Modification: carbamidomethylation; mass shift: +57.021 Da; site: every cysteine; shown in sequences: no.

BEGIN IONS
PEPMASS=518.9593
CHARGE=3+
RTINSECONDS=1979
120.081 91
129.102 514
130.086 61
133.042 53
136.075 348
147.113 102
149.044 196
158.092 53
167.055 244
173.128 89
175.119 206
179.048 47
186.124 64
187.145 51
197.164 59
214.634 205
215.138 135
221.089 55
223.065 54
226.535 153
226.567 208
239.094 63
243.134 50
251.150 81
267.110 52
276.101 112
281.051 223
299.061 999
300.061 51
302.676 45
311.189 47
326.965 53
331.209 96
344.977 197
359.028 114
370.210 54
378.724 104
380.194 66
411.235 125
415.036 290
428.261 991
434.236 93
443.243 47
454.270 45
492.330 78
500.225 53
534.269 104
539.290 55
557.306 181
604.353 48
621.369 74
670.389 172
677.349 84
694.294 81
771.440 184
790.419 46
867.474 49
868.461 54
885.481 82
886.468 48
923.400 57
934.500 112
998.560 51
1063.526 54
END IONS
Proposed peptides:
1. KIIHEYTLEPGVR, probability 0.99
Error: -0.3 ppm; Matched intensity: 41%; From protein: Lon protease (lon, H9UA14); Observed mass: 1553.856 Da
Identified fragments: 136.075: immonium Y, 158.092: y1-NH3, 175.119: y1, 214.634: y4^2+, 302.676: b5-NH3^2+, 311.189: b5^2+, 331.209: y3, 380.194: internal-IHE, 411.235: y4-NH3, 428.261: y4, 434.236: b7-H2O^2+, 443.243: b7^2+, 492.330: b4, 539.290: y5-H2O, 557.306: y5, 604.353: b5-NH3, 621.369: b5, 670.389: y6, 771.440: y7, 867.474: b7-H2O, 868.461: b7-NH3, 885.481: b7, 934.500: y8, 998.560: b8, 1063.526: y9

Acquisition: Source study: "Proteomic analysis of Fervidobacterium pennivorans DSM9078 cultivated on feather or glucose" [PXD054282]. The sample is from Fervidobacterium pennivorans DSM 9078. Sample details: strain: DSM 9078; genome: CP003260. Digestion was done with trypsin. Instrument used: Orbitrap Exploris 480.